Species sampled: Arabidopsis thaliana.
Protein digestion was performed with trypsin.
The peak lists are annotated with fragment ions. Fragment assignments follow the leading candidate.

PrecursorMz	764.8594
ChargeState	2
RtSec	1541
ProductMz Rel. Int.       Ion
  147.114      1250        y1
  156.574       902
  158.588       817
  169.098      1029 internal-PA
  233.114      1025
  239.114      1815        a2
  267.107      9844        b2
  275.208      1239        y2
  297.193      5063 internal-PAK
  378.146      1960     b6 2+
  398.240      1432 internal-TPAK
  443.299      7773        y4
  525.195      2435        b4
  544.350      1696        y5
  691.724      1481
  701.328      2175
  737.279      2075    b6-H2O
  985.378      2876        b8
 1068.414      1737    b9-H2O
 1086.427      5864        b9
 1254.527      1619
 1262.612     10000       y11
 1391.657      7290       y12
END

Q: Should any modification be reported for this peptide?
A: No, there is none to report.

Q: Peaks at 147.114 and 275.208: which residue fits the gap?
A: The two peaks differ by 128.094; this matches lysine (K), residue mass 128.095.

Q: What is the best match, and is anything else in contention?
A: HEEEETTETPAKK, probability 99%